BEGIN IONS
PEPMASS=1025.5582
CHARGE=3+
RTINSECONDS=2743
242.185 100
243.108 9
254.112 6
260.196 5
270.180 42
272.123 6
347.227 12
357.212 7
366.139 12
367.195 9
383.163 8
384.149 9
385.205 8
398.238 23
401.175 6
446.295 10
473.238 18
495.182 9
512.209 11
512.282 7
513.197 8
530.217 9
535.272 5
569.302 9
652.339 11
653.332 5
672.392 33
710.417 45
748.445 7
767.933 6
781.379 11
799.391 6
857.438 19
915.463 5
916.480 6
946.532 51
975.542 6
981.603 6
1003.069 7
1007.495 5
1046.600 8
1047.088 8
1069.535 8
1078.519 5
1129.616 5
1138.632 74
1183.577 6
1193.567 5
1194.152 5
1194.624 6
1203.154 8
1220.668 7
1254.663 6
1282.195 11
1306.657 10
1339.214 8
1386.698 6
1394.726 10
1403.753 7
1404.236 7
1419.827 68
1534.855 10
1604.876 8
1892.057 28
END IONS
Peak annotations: 260.20 y_2, 347.23 y_3, 446.30 y_4, 672.39 y_6, 981.60 y_9, 1419.83 y_13, 710.42 y_13(2+), 1534.86 y_14, 767.93 y_14(2+), 1892.06 y_17, 946.53 y_17(2+), 1003.07 y_18(2+), 1138.63 y_21(2+), 1203.15 y_22(2+), 1282.20 y_24(2+), 1339.21 y_25(2+), 270.18 b_2, 398.24 b_3, 512.28 b_4, 569.30 b_5, 799.39 b_7, 1129.62 y_21-H2O(2+), 1194.15 y_22-H2O(2+), 1394.73 y_26-NH3(2+), 652.34 b_6-H2O, 781.38 b_7-H2O, 1306.66 b_24-NH3(2+), 242.19 a_2, 243.11 internal-QN, 254.11 internal-PSS-H2O, 272.12 internal-PSS, 385.21 internal-PSSL, 401.18 internal-QNGT, 473.24 internal-PFLD
Peptide: (cam)-LVQNGTEPSSLPFLDPNARPLVPEVSIK 70% or other 30%
Neutral mass: 3073.653 Da

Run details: Species: Homo sapiens. Proteins were cut into peptides with trypsin. Data were collected with HCD fragmentation on Q Exactive.